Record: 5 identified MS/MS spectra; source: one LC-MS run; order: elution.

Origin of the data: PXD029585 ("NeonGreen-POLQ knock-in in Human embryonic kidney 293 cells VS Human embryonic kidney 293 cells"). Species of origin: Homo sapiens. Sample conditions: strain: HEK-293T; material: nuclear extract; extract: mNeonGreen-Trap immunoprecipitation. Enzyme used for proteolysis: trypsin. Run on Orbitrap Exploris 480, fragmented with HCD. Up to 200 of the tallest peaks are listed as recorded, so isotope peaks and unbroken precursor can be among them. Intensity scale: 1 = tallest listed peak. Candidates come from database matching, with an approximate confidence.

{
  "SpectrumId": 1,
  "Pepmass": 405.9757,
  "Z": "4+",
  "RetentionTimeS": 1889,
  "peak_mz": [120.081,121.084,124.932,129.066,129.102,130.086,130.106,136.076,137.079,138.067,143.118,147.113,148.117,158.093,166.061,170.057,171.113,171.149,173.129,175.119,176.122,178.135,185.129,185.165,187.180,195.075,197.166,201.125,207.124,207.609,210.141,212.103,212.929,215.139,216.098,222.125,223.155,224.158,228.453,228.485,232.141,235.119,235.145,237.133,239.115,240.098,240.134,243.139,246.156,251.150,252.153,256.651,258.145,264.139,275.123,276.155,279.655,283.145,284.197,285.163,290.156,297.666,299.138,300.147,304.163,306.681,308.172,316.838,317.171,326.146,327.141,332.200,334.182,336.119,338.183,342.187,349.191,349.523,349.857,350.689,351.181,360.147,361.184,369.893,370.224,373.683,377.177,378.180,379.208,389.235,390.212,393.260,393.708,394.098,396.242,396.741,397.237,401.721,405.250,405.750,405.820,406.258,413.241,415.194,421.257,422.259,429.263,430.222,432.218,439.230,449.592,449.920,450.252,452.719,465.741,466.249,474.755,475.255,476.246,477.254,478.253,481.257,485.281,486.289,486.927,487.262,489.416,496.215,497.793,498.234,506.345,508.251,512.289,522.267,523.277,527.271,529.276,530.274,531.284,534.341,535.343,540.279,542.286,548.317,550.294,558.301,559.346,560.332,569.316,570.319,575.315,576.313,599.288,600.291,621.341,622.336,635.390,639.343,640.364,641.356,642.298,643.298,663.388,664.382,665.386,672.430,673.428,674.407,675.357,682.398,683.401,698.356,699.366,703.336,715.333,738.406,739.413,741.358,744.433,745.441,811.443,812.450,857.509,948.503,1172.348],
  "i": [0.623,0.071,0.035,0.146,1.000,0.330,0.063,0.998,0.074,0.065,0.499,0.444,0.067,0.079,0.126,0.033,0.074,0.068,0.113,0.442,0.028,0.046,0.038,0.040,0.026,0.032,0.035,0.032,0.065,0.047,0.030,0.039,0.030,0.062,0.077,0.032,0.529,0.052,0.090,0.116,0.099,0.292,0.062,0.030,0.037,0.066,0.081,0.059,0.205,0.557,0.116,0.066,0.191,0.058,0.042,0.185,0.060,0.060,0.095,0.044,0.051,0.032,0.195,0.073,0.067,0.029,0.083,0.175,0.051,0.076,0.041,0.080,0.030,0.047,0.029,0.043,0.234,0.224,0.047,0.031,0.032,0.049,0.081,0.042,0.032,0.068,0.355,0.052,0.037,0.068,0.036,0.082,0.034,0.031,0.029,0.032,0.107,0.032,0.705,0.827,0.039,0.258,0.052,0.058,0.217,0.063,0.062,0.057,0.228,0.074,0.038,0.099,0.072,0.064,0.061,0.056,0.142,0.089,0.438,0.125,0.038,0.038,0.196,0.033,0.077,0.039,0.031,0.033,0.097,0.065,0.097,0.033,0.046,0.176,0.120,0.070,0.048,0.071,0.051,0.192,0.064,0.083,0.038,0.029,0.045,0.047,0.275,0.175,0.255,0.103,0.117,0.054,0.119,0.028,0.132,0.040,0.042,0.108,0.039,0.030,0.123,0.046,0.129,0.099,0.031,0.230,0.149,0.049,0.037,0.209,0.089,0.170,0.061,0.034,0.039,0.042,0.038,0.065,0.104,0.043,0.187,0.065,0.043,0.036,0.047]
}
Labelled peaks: y1-NH3+ (158.093), y1+ (175.119), y1+ 13C (176.122), y3-H2O++ (207.609), b2-H2O+ (239.115), b2-NH3+ (240.098), y2+ (304.163), y8+++ (332.200), y9+++ (369.893), y9+++ 13C (370.224), b6-H2O++ (373.683), precursor-NH3++++ (401.721), y3-NH3+ (415.194), y7++ (429.263), b7-H2O++ (430.222), y3+ (432.218), b7++ (439.230), b8-H2O++ (465.741), b8++ (474.755), b8++ 13C (475.255), b4-H2O+ (496.215), y8++ (497.793), y12-NH3++ (738.406), y6+ (744.433), y6+ 13C (745.441), y7+ (857.509), b8+ (948.503)
Proposed peptide: QQQELHLALKQER
Probability correct: 0.90
Error: -0.4 ppm
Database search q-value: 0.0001
From protein: Ribosomal RNA processing protein 36 homolog (RRP36, Q96EU6)
Position in protein: 187-199
Another precursor seems to contribute: HLGLLEK, charge 2, m/z 405.25; its peaks: y1+ (147.113), b2+ (251.150), y2+ (276.155), b3+ (308.172), b4+ (421.257), b5+ (534.341), y5+ (559.346), y6+ (672.430)

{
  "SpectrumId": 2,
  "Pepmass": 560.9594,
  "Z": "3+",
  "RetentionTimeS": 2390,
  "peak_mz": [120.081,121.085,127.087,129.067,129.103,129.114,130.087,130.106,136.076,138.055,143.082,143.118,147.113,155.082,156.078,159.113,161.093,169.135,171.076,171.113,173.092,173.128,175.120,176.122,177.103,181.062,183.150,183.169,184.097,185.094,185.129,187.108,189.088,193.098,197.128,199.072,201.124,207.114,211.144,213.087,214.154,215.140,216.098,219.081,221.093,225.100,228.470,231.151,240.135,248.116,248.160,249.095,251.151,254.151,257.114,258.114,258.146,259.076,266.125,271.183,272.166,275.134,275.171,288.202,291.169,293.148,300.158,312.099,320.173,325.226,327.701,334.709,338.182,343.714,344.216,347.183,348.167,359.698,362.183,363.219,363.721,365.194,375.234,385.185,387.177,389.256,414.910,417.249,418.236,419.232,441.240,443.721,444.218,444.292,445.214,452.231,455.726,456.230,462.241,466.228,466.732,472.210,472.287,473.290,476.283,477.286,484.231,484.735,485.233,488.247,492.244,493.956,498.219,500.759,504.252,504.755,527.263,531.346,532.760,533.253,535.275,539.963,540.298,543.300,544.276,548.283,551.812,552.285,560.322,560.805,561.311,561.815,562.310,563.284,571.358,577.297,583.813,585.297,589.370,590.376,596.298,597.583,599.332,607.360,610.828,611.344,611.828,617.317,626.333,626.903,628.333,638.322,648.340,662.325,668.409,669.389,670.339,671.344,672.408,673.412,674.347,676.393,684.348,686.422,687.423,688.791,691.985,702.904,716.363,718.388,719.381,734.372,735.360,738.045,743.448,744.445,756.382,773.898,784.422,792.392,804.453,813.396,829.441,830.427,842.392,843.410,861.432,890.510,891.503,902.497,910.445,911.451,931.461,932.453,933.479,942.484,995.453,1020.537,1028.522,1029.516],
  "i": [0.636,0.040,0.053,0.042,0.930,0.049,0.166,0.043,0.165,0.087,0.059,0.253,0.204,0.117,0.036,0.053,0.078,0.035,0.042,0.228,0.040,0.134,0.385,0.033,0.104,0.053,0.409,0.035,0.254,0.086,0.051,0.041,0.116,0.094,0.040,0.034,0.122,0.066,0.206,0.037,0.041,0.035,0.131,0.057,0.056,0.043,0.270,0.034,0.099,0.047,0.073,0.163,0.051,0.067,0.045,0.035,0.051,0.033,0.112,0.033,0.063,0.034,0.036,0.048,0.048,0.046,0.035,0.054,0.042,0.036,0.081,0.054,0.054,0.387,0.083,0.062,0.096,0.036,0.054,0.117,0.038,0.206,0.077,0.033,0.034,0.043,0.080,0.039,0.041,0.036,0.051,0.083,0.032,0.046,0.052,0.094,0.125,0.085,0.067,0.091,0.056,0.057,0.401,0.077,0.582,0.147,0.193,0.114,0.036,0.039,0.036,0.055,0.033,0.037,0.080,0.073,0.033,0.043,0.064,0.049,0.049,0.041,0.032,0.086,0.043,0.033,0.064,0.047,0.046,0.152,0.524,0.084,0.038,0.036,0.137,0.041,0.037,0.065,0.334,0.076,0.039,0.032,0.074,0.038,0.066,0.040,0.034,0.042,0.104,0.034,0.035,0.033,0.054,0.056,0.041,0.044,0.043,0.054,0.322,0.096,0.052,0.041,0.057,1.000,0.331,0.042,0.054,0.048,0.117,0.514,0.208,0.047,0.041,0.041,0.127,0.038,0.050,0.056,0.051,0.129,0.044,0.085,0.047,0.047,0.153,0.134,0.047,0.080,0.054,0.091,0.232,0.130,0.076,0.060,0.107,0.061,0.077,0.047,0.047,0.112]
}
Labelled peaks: imm(F) (120.081), imm(F) 13C (121.085), imm(R) (129.114), y1+ (175.120), y1+ 13C (176.122), b2-CH4SO+ (213.087), b2-H2O+ (259.076), y2+ (288.202), y6-H2O++ (334.709), y6++ (343.714), y6++ 13C (344.216), y3+ (375.234), y7++ (417.249), y4+ (476.283), y4+ 13C (477.286), y5-H2O+ (571.358), y5+ (589.370), y5+ 13C (590.376), b5+ (662.325), y6-H2O+ (668.409), y6-NH3+ (669.389), y6+ (686.422), y6+ 13C (687.423), y12++ (702.904), y8+ (890.510), b8-CH4SO+ (931.461), b8+ (995.453)
Proposed peptide: M(+15.99)EKEKEGFPITSLR
Probability correct: 0.99
Error: +0.7 ppm
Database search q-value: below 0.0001

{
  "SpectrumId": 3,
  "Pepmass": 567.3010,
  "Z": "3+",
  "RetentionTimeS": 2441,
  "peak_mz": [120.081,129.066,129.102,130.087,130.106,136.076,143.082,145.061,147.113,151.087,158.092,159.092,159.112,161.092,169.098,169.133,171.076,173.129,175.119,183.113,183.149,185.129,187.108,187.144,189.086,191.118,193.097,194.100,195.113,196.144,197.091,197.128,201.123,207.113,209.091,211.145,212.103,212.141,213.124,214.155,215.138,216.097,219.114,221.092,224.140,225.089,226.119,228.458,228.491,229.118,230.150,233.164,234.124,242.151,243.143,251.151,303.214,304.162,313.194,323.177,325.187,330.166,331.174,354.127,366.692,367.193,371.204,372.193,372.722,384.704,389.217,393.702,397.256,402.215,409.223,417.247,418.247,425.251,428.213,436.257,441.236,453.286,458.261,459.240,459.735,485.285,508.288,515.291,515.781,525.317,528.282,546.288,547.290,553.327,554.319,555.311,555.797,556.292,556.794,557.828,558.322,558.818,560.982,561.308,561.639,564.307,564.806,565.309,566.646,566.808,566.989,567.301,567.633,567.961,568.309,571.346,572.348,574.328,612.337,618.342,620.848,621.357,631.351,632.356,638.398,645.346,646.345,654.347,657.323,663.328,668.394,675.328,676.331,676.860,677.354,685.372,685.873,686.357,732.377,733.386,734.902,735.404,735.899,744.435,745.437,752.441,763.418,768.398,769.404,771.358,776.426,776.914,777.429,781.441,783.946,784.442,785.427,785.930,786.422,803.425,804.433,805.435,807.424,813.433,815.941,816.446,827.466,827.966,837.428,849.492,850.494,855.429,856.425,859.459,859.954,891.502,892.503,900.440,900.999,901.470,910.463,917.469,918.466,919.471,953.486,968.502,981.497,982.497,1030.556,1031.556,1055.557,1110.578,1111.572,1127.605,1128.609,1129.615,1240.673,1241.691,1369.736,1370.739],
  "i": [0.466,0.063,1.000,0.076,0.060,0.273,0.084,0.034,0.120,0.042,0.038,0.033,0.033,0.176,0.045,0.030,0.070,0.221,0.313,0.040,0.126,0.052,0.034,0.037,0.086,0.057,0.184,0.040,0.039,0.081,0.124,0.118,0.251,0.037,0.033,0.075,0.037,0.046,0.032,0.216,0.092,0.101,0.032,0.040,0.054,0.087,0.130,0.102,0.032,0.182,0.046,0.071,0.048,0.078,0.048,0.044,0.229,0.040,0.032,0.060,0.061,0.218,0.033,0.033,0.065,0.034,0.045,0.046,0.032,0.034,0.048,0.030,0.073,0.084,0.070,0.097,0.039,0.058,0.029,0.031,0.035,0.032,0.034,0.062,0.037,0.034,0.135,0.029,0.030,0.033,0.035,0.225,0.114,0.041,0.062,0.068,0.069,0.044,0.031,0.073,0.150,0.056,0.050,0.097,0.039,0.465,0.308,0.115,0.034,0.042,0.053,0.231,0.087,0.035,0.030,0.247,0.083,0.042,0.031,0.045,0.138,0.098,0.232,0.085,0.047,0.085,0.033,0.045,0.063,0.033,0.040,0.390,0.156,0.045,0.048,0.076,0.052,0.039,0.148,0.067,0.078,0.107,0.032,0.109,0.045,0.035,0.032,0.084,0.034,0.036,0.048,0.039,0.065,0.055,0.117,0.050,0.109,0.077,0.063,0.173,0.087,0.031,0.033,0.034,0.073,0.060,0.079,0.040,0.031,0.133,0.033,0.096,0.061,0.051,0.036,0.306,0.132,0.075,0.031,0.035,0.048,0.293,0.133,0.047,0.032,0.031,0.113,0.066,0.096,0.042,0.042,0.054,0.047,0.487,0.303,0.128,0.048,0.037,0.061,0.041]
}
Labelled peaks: imm(Y) (136.076), y1-NH3+ (158.092), y1+ (175.119), a2+ (187.144), b2-H2O+ (197.128), b2+ (215.138), b4++ (243.143), y5++ (323.177), y6++ (366.692), y6++ 13C (367.193), b7++ (384.704), y3+ (409.223), b4+ (485.285), y4+ (508.288), b10++ (528.282), precursor+++ (567.301), precursor+++ 13C (567.633), y5+ (645.346), y5+ 13C (646.345), y6+ (732.377), y6+ 13C (733.386), b7+ (768.398), b7+ 13C (769.404), b8-H2O+ (837.428), b8+ (855.429), b8+ 13C (856.425)
Proposed peptide: TLRNPADSISHVAYR
Probability correct: 0.90
Error: +0.6 ppm
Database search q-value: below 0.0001
From protein: Transformation/transcription domain-associated protein (TRRAP, Q9Y4A5)
Position in protein: 879-893
Another precursor seems to contribute: QIFLGGVDKR, charge 2, m/z 566.83; its peaks: b2+ (242.151), y2+ (303.214), b3+ (389.217), y5+ (574.328), y6+ (631.351), y7+ (744.435), y8+ (891.502)

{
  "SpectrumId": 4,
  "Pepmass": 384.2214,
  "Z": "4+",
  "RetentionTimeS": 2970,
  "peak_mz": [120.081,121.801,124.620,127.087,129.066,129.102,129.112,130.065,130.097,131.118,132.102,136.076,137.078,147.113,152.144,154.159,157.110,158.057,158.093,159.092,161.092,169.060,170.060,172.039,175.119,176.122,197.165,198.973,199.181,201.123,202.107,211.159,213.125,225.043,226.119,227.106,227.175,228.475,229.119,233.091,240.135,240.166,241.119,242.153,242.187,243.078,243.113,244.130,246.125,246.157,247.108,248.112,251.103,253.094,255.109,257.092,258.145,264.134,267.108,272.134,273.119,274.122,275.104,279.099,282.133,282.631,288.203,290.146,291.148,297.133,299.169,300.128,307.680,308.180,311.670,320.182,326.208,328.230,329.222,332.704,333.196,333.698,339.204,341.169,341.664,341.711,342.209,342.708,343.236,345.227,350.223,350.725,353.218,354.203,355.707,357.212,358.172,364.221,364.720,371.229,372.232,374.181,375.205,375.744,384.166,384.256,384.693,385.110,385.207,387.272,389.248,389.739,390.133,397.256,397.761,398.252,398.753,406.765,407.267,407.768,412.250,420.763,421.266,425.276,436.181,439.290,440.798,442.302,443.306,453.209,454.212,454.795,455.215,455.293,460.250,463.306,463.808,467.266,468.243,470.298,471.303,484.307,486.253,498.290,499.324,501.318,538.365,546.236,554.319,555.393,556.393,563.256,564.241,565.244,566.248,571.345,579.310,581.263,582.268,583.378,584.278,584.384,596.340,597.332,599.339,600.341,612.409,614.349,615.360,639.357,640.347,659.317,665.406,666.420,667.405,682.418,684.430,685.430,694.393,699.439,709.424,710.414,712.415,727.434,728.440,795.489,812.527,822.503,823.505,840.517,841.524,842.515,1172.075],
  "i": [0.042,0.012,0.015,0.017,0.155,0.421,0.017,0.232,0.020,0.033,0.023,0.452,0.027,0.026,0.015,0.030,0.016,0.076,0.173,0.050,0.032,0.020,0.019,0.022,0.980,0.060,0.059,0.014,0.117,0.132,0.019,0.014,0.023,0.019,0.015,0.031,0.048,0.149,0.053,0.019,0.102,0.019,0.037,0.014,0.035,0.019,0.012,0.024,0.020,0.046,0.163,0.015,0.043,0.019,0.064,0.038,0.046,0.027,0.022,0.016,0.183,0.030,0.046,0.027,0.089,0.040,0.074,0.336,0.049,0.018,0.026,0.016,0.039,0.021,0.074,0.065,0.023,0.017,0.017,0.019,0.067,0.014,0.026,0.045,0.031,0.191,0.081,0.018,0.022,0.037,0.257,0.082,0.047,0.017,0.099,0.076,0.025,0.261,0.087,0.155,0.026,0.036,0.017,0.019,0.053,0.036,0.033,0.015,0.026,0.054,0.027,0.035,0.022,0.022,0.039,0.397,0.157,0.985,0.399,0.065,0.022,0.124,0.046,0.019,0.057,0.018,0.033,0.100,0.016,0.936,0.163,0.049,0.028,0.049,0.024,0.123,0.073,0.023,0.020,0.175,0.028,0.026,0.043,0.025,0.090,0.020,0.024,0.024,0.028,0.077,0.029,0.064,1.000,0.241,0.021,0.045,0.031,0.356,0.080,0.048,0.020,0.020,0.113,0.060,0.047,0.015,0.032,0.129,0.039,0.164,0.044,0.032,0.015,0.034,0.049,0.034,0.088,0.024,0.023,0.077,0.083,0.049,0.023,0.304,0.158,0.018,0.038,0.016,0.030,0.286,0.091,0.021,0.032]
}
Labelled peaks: imm(R) (129.112), imm(Y) (136.076), imm(Y) 13C (137.078), y1-H2O+ (157.110), y1-NH3+ (158.093), y1+ (175.119), y1+ 13C (176.122), internal-IL-CO (199.181), internal-DI-CO (201.123), y3++ (227.106), internal-IL (227.175), internal-DI (229.119), b2-H2O+ (240.135), b2-NH3+ (241.119), internal-IK (242.187), internal-KD (244.130), internal-YD-CO (251.103), b2+ (258.145), y2-H2O+ (272.134), y2-NH3+ (273.119), y2-NH3+ 13C (274.122), internal-YD (279.099), y4-H2O++ (282.133), y2+ (290.146), y2+ 13C (291.148), b5-NH3++ (299.169), b5++ (307.680), b5++ 13C (308.180), a3+ (343.236), b3-H2O+ (353.218), b3-NH3+ (354.203), b6-NH3++ (355.707), internal-IKD (357.212), b6++ (364.221), b6++ 13C (364.720), b3+ (371.229), b3+ 13C (372.232), b7-NH3++ (412.250), b7++ (420.763), b7++ 13C (421.266), y3-NH3+ (436.181), y3+ (453.209), y3+ 13C (454.212), y3+ 13C2 (455.215), internal-IKDI (470.298), internal-IKDI 13C (471.303), internal-EIKD (486.253), b4+ (499.324), y4-H2O+ (563.256), y4-NH3+ (564.241), y4-NH3+ 13C (565.244), y4-NH3+ 13C2 (566.248), y4+ (581.263), y4+ 13C (582.268), b5-H2O+ (596.340), b5+ (614.349), a6+ (699.439), b6-H2O+ (709.424), b6-NH3+ (710.414), b6+ (727.434), b6+ 13C (728.440), a7+ (812.527), b7-H2O+ (822.503), b7+ (840.517), b7+ 13C (841.524)
Proposed peptide: KEIKDILIQYDR
Probability correct: 0.99
Error: +0.2 ppm
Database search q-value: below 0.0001
From protein: Small ribosomal subunit protein uS9 (RPS16, P62249)
Position in protein: 106-117

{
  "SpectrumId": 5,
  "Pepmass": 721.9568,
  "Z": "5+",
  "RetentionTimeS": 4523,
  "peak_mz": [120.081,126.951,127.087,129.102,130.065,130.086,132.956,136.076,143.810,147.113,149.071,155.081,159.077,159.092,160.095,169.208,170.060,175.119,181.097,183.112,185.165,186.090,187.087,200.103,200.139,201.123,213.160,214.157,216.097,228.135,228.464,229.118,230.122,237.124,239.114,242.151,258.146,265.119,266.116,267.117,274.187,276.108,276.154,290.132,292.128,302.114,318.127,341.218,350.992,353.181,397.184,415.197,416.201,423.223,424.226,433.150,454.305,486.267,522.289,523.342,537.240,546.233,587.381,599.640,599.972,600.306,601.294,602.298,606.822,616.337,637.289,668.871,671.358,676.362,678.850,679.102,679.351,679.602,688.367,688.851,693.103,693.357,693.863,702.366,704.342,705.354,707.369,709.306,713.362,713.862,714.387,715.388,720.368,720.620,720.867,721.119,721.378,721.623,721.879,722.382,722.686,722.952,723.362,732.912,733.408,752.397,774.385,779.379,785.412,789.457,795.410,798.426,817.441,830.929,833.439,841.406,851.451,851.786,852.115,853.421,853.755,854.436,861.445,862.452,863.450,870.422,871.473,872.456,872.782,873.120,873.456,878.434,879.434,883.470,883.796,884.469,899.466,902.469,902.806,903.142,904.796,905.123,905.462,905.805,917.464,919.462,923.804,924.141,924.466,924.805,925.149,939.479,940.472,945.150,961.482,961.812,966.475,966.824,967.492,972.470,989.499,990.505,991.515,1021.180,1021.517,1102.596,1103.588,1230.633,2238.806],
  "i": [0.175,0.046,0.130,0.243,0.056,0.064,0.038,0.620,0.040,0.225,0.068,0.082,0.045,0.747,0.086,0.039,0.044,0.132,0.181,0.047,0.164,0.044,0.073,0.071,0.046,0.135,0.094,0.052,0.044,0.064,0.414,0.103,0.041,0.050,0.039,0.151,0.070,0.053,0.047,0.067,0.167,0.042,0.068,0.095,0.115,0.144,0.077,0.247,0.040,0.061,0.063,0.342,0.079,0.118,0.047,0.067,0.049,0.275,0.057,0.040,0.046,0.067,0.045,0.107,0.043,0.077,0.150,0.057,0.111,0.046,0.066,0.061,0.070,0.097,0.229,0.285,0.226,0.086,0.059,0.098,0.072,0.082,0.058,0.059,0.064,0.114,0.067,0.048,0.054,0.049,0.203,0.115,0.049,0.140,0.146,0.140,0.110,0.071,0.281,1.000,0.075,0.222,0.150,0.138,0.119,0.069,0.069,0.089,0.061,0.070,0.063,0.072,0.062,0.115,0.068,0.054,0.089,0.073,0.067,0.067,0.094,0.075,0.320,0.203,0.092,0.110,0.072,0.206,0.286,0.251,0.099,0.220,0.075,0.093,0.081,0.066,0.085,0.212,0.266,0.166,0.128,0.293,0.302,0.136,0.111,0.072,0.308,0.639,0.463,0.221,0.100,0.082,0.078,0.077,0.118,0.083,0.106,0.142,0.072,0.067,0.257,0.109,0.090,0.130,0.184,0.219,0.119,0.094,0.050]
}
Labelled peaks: imm(F) (120.081), y1-H2O+ (129.102), y1-NH3+ (130.086), imm(Y) (136.076), y1+ (147.113), imm(W) (159.092), imm(W) 13C (160.095), a2+ (201.123), b2+ (229.118), b2+ 13C (230.122), y2-H2O+ (258.146), y2+ (276.154), b3-H2O+ (397.184), b3+ (415.197), b3+ 13C (416.201), y3+ (423.223), y3+ 13C (424.226), internal-DWM (433.150), y4+ (522.289), b4+ (546.233), y11++ (676.362), b5+ (709.306), y17+++ (714.387), y12++ (732.912), y12++ 13C (733.408), y18+++ (752.397), y19+++ (785.412), y13++ (789.457), y22+++ (872.456), y22+++ 13C (872.782), y22+++ 13C2 (873.120), y22+++ 13C3 (873.456), y23+++ (904.796), y23+++ 13C (905.123), y23+++ 13C2 (905.462), y23+++ 13C3 (905.805), y24+++ (923.804), y24+++ 13C (924.141), y25+++ (966.475)
Proposed peptide: LDWMYQGPGGM(+15.99)VNRDEYLLGRPIDKYVFEK
Probability correct: 0.90
Not ruled out: LDWM(+15.99)YQGPGGMVNRDEYLLGRPIDKYVFEK, 0.10
The fragments leave the site open.
Error: -0.2 ppm
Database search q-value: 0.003
From protein: Pre-mRNA-splicing factor CWC25 homolog (CWC25, Q9NXE8)
Position in protein: 70-99